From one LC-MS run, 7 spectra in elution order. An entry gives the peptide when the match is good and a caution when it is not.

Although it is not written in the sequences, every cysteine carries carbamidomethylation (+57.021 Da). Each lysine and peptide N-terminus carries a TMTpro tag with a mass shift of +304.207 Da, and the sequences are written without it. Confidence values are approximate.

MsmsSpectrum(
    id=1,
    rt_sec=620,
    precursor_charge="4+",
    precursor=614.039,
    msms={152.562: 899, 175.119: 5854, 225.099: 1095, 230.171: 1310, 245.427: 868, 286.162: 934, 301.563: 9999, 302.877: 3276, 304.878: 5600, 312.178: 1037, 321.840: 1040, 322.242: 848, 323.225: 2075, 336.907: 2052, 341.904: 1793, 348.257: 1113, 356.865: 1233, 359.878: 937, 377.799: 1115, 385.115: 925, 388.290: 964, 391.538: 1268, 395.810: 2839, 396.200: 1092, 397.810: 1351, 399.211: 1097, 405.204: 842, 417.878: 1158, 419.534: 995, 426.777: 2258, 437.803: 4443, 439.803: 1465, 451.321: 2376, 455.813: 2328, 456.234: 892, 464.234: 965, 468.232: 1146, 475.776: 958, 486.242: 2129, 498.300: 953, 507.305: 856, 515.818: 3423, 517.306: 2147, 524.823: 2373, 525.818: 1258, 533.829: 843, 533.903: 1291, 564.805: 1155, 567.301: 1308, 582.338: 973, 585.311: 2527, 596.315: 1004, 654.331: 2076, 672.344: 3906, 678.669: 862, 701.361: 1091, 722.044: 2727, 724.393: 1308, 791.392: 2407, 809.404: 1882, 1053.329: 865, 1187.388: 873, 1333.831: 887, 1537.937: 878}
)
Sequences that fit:
1) KDS[+79.9663]QNSS[+79.9663]QHSVSSHR as its M+1 isotope [60%]
2) KDS[+79.9663]QNS[+79.9663]SQHSVSSHR as its M+1 isotope [30%]
3) KDSQNS[+79.9663]S[+79.9663]QHSVSSHR as its M+1 isotope [5%]
The site of the modification is ambiguous.
Precursor neutral mass: 2452.127 Da (M+1 peak)
Assigned peaks for the first candidate: 175.119 y1 | 312.178 y2 | 396.200 y7-H2O(2+) | 399.211 y3 | 405.204 y7(2+) | 426.777 b2(2+) | 468.232 y4-H2O | 486.242 y4 | 567.301 y5-H2O | 582.338 b5-H3PO4(2+) | 585.311 y5 | 654.331 y6-H2O | 672.344 y6 | 791.392 y7-H2O | 809.404 y7

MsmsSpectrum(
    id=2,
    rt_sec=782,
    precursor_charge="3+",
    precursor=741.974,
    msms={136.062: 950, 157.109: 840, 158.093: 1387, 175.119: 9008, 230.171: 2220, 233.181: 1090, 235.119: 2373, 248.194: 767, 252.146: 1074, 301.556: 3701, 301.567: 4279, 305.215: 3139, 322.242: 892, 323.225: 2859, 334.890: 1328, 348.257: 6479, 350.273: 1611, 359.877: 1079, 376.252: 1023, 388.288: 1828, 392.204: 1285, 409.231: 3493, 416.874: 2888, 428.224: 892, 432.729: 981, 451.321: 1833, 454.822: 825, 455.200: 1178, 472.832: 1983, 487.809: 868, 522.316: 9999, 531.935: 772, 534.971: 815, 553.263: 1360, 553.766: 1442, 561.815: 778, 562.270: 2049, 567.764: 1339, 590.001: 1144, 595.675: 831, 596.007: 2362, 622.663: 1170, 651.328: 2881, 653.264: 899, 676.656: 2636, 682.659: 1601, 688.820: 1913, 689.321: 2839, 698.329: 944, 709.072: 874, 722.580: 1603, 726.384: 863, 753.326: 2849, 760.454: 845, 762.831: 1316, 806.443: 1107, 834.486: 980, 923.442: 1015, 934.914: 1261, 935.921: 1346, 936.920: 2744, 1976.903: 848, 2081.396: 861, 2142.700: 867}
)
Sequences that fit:
1) GSSDGRGSDS[+79.9663]ES[+79.9663]DLPHR as its M+1 isotope [35%]
2) GSSDGRGS[+79.9663]DS[+79.9663]ESDLPHR as its M+1 isotope [25%]
3) GSSDGRGS[+79.9663]DSES[+79.9663]DLPHR as its M+1 isotope [20%]
The site of the modification is ambiguous.
Precursor neutral mass: 2222.900 Da (M+1 peak)
Assigned peaks for the first candidate: 157.109 y1-H2O | 158.093 y1-NH3 | 175.119 y1 | 305.215 cleaved tag | 392.204 y3-NH3 | 409.231 y3 | 432.729 b6(2+) | 522.316 y4 | 553.263 b9-H2O(2+) | 553.766 b9-H2O(2+) 13C | 562.270 b9(2+) | 651.328 b4

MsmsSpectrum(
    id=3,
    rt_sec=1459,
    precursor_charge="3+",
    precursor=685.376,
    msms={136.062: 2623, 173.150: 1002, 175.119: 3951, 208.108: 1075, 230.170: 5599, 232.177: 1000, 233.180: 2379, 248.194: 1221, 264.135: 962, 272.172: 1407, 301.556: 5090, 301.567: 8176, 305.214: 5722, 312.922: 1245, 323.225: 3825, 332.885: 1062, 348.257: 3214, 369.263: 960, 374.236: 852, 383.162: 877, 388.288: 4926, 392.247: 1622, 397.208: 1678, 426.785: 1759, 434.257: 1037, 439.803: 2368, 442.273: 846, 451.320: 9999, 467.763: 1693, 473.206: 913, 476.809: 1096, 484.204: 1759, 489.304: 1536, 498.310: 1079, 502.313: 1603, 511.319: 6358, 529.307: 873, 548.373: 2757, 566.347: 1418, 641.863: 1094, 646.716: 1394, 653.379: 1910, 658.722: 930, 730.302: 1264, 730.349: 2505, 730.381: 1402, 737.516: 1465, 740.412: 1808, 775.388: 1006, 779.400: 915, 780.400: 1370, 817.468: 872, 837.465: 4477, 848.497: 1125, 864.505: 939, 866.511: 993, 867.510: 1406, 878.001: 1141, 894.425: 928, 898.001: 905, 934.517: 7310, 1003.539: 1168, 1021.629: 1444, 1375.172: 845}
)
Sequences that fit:
1) KNTS[+79.9663]PPSSDK as its M+1 isotope [98%]
Formula: C67[13C]21H149N16[15N]6O30P | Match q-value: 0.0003 | Precursor neutral mass: 2053.106 Da (M+1 peak)
Assigned peaks: 305.214 cleaved tag | 369.263 b1(2+) | 451.320 y1 | 467.763 y6(2+) | 476.809 b3(2+) | 484.204 PPSSD internal | 511.319 b4-H3PO4(2+) | 566.347 y2 | 653.379 y3 | 737.516 b1 | 740.412 y4 | 837.465 y5 | 934.517 y6 | 1003.539 y7-H3PO4 | 1021.629 b4-H3PO4

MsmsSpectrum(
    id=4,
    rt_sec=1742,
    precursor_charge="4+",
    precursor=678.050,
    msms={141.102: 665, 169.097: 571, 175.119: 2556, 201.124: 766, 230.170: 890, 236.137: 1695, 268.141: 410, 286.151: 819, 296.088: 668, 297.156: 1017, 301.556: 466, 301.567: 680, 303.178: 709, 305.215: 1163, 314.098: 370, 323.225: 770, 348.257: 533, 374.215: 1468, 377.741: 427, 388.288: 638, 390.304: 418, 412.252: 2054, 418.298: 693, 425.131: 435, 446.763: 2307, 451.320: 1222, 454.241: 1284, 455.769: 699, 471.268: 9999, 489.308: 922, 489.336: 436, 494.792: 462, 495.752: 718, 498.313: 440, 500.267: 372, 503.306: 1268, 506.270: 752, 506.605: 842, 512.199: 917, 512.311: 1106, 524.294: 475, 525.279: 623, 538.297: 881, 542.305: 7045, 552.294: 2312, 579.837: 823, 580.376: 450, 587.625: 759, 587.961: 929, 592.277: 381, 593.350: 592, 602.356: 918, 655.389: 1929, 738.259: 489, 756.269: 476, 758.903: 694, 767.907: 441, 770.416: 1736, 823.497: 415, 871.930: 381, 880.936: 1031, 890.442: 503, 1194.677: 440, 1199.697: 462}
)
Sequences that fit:
1) RRHS[+79.9663]S[+79.9663]LPTES[+79.9663]DEDIAPAQR [40%]
2) RRHS[+79.9663]S[+79.9663]LPT[+79.9663]ESDEDIAPAQR [30%]
3) RRHS[+79.9663]SLPT[+79.9663]ES[+79.9663]DEDIAPAQR [20%]
The site of the modification is ambiguous.
Precursor neutral mass: 2708.171 Da
Assigned peaks for the first candidate: 141.102 AP-CO internal | 169.097 AP internal | 175.119 y1 | 236.137 y4(2+) | 286.151 y2-NH3 | 297.156 PAQ internal | 303.178 y2 | 305.215 cleaved tag | 374.215 y3 | 377.741 b3(2+) | 412.252 b4-H3PO4(2+) | 454.241 y4-NH3 | 471.268 y4 | 495.752 b5-H3PO4(2+) | 525.279 y5-NH3 | 542.305 y5 | 552.294 b6-H3PO4(2+) | 592.277 b6-H2O(2+) | 655.389 y6 | 770.416 y7 | 823.497 b4-H3PO4

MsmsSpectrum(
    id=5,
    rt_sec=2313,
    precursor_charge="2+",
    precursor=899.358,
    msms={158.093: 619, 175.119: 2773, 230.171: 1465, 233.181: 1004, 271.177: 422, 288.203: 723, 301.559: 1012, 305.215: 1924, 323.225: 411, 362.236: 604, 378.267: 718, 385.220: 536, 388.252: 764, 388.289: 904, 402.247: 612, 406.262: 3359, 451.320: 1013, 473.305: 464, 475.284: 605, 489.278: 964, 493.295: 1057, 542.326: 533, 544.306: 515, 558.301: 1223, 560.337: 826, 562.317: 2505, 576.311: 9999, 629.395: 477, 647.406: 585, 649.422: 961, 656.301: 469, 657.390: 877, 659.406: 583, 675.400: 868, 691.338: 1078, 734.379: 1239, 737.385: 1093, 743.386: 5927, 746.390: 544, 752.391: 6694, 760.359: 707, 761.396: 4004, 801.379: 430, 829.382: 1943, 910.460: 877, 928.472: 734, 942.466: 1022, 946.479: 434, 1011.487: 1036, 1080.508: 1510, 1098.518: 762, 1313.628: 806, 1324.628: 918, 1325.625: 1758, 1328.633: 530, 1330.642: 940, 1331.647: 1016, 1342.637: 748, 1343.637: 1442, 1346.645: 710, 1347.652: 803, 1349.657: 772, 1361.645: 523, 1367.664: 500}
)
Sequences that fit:
1) TSS[+79.9663]LS[+79.9663]S[+79.9663]DSSNLR [90%]
2) TS[+79.9663]SLS[+79.9663]S[+79.9663]DSSNLR [5%]
The site of the modification is ambiguous.
Formula: C56[13C]7H112N17[15N]2O35P3 | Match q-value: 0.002 | Precursor neutral mass: 1796.701 Da
Assigned peaks for the first candidate: 158.093 y1-NH3 | 175.119 y1 | 271.177 y2-NH3 | 288.203 y2 | 305.215 cleaved tag | 378.267 a1 | 385.220 y3-NH3 | 402.247 y3 | 406.262 b1 | 475.284 b2-H2O | 489.278 y4 | 493.295 b2 | 558.301 y5-H2O | 562.317 b3-H3PO4 | 576.311 y5 | 675.400 b4-H3PO4 | 691.338 y6 | 760.359 y7-H3PO4

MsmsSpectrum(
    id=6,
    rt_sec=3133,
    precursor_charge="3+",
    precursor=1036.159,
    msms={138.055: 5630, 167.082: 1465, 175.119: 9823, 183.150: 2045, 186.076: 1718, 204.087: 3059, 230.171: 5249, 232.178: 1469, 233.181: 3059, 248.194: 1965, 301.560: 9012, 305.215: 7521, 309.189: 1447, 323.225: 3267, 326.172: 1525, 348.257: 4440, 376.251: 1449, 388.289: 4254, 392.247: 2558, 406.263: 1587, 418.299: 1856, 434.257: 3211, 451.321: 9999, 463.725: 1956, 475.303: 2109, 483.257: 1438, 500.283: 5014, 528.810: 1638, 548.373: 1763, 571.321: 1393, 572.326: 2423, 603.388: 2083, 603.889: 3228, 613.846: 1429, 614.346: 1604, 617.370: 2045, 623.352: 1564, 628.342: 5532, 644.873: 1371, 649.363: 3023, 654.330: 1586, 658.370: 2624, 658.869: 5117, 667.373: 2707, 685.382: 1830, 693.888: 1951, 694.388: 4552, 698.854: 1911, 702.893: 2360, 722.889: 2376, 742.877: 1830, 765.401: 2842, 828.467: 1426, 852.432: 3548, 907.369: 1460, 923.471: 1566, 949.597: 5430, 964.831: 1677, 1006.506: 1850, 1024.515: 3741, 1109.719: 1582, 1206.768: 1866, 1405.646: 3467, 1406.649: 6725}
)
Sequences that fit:
1) SRS[+79.9663]QTPLSTAAVSS[+79.9663]QDTASHGAPLDR as its M+2 isotope [50%]
2) SRS[+79.9663]QTPLSTAAVSSQDT[+79.9663]ASHGAPLDR as its M+2 isotope [10%]
3) SRS[+79.9663]QTPLSTAAVS[+79.9663]SQDTASHGAPLDR as its M+2 isotope [10%]
4) SRSQT[+79.9663]PLSTAAVSS[+79.9663]QDTASHGAPLDR as its M+2 isotope [10%]
The site of the modification is ambiguous.
Precursor neutral mass: 3105.455 Da (M+2 peak)
Assigned peaks for the first candidate: 175.119 y1 | 305.215 cleaved tag | 309.189 b3-H3PO4(2+) | 326.172 PLD internal | 392.247 b1 | 463.725 b5-H2O(2+) | 483.257 y4-NH3 | 500.283 y4 | 528.810 b7-H3PO4(2+) | 571.321 y5 | 572.326 b8-H3PO4(2+) | 617.370 b3-H3PO4 | 628.342 y6 | 658.370 b10-H3PO4(2+) | 658.869 b10-H3PO4(2+) 13C | 693.888 b11-H3PO4(2+) | 694.388 b11-H3PO4(2+) 13C | 742.877 b11(2+) | 765.401 y7 | 852.432 y8 | 923.471 y9 | 1006.506 y10-H2O | 1024.515 y10

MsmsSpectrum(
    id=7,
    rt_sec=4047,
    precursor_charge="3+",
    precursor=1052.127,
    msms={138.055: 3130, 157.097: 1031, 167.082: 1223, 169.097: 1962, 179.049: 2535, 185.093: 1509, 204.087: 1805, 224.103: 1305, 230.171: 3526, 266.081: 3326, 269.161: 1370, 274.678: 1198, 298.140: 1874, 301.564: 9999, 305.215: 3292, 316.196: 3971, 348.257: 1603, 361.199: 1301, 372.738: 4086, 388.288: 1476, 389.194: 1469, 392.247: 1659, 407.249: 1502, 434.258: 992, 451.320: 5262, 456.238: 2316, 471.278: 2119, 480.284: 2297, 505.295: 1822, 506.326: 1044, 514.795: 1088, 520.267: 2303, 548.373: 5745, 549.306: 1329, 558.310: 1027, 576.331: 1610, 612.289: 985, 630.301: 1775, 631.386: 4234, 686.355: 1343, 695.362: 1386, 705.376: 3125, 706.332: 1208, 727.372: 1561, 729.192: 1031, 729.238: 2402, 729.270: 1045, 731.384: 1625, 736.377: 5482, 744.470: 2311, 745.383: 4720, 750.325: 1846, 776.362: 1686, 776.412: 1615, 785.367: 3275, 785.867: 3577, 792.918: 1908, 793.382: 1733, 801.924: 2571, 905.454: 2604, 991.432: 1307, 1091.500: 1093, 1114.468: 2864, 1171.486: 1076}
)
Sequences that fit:
1) SRT[+79.9663]LS[+79.9663]QSSESGTLPSGPPGHTMEVSC as its M+1 isotope [50%]
2) SRT[+79.9663]LSQSSESGTLPS[+79.9663]GPPGHTMEVSC as its M+1 isotope [20%]
3) SRT[+79.9663]LSQSSES[+79.9663]GTLPSGPPGHTMEVSC as its M+1 isotope [5%]
The site of the modification is ambiguous.
Precursor neutral mass: 3153.359 Da (M+1 peak)
Assigned peaks for the first candidate: 179.049 y1 | 266.081 y2 | 274.678 b2(2+) | 305.215 cleaved tag | 316.196 b3-H3PO4(2+) | 372.738 b4-H3PO4(2+) | 389.194 PPGH internal | 392.247 b1 | 456.238 b5-H3PO4(2+) | 520.267 b6-H3PO4(2+) | 631.386 b3-H3PO4 | 744.470 b4-H3PO4 | 991.432 b5-H2O | 1114.468 y10 | 1171.486 y11

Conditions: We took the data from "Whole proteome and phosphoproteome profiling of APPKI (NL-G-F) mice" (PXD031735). The sample was obtained from Mus musculus. Experimental condition: material: brain. The peptides result from digestion with trypsin. Fragment spectra were generated by HCD and measured on Q Exactive HF.